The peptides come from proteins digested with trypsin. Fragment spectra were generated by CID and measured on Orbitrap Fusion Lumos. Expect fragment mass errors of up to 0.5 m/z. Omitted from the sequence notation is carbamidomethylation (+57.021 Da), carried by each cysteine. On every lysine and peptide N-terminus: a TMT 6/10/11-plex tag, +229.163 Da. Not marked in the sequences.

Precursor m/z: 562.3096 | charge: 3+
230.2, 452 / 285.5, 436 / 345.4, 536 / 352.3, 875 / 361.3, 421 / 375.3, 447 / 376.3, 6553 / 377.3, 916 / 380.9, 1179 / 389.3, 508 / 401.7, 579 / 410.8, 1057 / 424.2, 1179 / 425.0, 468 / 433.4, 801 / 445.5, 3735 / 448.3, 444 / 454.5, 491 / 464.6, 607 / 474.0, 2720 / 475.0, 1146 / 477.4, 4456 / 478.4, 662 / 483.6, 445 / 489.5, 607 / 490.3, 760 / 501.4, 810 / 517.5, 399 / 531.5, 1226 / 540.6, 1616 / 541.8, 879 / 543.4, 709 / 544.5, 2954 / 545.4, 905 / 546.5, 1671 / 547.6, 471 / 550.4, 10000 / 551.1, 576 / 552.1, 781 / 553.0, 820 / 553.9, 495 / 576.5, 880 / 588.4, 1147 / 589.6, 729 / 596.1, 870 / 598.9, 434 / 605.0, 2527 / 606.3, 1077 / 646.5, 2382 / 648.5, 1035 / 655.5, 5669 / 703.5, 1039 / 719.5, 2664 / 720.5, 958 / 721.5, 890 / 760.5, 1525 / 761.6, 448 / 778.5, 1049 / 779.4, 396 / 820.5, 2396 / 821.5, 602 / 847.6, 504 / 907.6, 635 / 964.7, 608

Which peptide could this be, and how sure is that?
#1 GTLFATSGDETK, 99%

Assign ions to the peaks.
{"376.3": "y1", "655.5": "b11++", "477.4": "y2", "445.5": "b7-H2O++", "474.0": "b8-H2O++", "719.5": "b5", "605.0": "b10++", "820.5": "b6", "646.5": "b11-H2O++", "540.6": "b9++", "760.5": "y5-H2O", "531.5": "b9-H2O++", "588.4": "y3-H2O", "606.3": "y3", "410.8": "b6++", "778.5": "y5", "703.5": "y4-H2O", "648.5": "b4", "720.5": "b5 M+1", "377.3": "y1 M+1", "721.5": "y4", "596.1": "b10-H2O++", "501.4": "b3", "433.4": "y6++", "478.4": "y2 M+1", "907.6": "b7", "964.7": "b8", "821.5": "b6 M+1", "454.5": "b7++", "761.6": "y5-H2O M+1", "361.3": "y4++", "779.4": "y5 M+1"}

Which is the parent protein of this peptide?
Beta sliding clamp (dnaN, P52023), residues 142 to 153; number of other genes with the same peptide: 1.

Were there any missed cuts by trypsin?
It has none.